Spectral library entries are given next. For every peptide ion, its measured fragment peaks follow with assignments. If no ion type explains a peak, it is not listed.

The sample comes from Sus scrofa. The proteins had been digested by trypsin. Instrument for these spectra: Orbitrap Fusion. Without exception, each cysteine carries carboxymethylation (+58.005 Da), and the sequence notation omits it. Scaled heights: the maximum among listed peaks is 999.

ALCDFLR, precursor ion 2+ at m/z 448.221
120.081 ... 42 [imm. F],
157.134 ... 822 [a2],
158.093 ... 17 [y1-NH3],
175.119 ... 155 [y1],
185.128 ... 150 [b2],
247.111 ... 50 [internal LC-CO],
271.177 ... 35 [y2-NH3],
275.106 ... 13 [internal LC],
277.049 ... 56 [internal CD],
288.203 ... 51 [y2],
418.247 ... 24 [y3-NH3],
424.118 ... 68 [internal CDF],
435.272 ... 304 [y3],
537.200 ... 18 [internal LCDF],
550.299 ... 242 [y4],
693.302 ... 24 [y5-H2O],
694.293 ... 32 [y5-NH3],
711.313 ... 999 [y5],
824.399 ... 38 [y6]
Confidence: 99%